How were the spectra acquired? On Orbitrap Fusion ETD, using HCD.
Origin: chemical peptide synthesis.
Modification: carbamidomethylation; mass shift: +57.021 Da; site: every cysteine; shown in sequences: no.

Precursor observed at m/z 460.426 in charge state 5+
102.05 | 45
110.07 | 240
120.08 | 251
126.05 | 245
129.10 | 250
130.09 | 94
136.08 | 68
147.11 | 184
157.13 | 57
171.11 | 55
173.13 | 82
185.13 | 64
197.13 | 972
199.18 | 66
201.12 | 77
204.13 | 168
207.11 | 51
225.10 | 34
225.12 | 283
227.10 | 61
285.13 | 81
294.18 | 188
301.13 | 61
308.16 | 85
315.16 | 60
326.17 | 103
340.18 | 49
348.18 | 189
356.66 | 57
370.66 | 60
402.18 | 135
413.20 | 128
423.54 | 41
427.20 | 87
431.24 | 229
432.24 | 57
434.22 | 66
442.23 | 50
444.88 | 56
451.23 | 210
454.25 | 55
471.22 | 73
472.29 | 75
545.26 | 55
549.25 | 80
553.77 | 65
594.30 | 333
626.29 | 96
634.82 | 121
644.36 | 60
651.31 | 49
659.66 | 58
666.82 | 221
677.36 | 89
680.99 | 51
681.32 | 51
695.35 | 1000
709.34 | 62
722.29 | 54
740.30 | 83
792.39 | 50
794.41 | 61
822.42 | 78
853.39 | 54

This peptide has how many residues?
It contains 20 residues.

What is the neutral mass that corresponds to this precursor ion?
Mass (neutral) 2297.094 Da, computed as (m/z − 1.00728) × 5.

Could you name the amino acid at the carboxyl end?
Lysine, written K.

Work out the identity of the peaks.
147.11 y_1 +K, 204.13 y_2 +G, 434.22 y_4 +TE, 709.34 y_6 +FQ, 553.77 y_9 2+ +LHM[+15.9949], 666.82 y_11 2+ +PE, 444.88 y_11 3+, 680.99 y_17 3+, 171.11 b_2 +LG, 853.39 b_8, 427.20 b_8 2+, 285.13 b_8 3+, 129.10 y_1-H2O, 130.09 y_1-NH3, 315.16 y_3-H2O, 545.26 y_5-NH3, 792.39 y_7-CH4SO, 634.82 y_11-CH4SO 2+, 340.18 internal LPE, 102.05 E immonium, 110.07 H immonium, 120.08 F immonium, 681.32 y_17 3+ 13C

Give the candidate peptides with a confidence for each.
LGSSFHSHLPELHM[+15.9949]FQTEGK, probability 0.99

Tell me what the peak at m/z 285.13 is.
You are looking at b_8 3+ at m/z 285.13, which corresponds to the first 8 residues (LGSSFHSH), charge 3+.

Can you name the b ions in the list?
b2 and b8.